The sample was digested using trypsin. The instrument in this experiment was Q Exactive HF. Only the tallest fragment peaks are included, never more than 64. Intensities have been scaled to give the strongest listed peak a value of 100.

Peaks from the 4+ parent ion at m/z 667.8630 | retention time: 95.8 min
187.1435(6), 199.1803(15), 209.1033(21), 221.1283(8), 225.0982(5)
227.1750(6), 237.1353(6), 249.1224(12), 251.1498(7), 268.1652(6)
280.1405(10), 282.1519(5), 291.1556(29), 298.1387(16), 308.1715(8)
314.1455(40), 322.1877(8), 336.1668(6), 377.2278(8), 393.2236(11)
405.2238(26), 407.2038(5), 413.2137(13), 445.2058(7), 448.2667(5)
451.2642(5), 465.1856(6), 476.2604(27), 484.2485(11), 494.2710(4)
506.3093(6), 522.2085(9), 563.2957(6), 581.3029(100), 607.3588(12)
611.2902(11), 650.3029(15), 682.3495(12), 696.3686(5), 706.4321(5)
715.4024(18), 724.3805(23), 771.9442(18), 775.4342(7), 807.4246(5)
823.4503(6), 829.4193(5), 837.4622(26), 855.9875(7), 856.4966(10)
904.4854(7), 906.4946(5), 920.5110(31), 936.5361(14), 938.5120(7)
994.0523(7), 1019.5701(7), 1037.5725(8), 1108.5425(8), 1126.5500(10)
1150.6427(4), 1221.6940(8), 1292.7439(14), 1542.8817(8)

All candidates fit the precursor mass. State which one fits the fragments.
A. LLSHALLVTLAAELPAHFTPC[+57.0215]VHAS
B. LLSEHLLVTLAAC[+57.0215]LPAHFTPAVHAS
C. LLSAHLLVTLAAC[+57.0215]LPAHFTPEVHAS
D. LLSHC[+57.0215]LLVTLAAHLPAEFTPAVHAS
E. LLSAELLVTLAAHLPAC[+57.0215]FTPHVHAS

D (LLSHC[+57.0215]LLVTLAAHLPAEFTPAVHAS).

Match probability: 0.99
Assigned peaks: 314.1455 is y3 | 413.2137 is y4 | 484.2485 is y5 | 581.3029 is y6 | 291.1556 is y6++ | 682.3495 is y7 | 829.4193 is y8 | 1126.5500 is y11 | 227.1750 is b2 | 451.2642 is b4 | 611.2902 is b5 | 724.3805 is b6 | 837.4622 is b7 | 936.5361 is b8 | 1037.5725 is b9 | 1221.6940 is b11 | 1292.7439 is b12 | 715.4024 is b13++ | 1542.8817 is b14 | 771.9442 is b14++ | 855.9875 is b16++ | 920.5110 is b17++ | 994.0523 is b18++ | 563.2957 is y6-H2O | 282.1519 is y6-H2O++ | 1108.5425 is y11-H2O | 807.4246 is y16-H2O++ | 1019.5701 is b9-H2O | 199.1803 is a2 | 209.1033 is AH internal | 221.1283 is FT-CO internal | 225.0982 is SH internal | 237.1353 is VH internal | 249.1224 is FT internal | 251.1498 is HL internal | 268.1652 is PAV internal | 280.1405 is AAH internal | 298.1387 is PAE internal | 308.1715 is AVH internal | 322.1877 is AHL internal | 393.2236 is LAAH internal | 405.2238 is PAVH internal | 445.2058 is PAEF internal | 476.2604 is PAVHA internal | 856.4966 is b16++ isotope